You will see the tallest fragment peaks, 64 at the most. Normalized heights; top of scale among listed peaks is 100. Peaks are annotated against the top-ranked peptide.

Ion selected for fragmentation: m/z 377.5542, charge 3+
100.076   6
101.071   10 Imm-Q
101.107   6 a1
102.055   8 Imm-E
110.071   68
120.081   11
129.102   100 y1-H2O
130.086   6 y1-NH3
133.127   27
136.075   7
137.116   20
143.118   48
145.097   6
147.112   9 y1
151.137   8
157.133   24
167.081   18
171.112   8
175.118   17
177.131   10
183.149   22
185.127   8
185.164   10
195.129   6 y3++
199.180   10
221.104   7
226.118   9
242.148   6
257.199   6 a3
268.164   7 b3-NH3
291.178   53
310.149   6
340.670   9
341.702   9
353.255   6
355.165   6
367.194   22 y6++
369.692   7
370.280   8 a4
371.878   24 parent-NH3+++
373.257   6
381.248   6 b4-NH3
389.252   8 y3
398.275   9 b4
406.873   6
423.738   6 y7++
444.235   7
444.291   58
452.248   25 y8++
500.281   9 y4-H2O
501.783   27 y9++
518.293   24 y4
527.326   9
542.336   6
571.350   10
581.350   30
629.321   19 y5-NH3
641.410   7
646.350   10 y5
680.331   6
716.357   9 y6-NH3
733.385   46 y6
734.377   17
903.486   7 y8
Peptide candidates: {"KVGISQENKK": "high"}
Modifications: none | Molecular formula: C48H87N15O16 | Precursor error: -4.2 ppm | Intensity explained: 41% | Cleavages seen: 8 of 9 | Source protein: PSME3-interacting protein (PSME3IP1, Q9GZU8) | Order not shown by the fragments: N8-K9

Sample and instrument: Species: Homo sapiens. Sample conditions: extract: whole proteome; method: triplex SILAC (light/medium/heavy), basic reversed-phase fractionation, Q Exactive; silac mix: light lenalidomide 1 uM, medium lenalidomide 10 uM, heavy DMSO; fraction: 10. The digestion used trypsin. MS2 fragmentation method: HCD.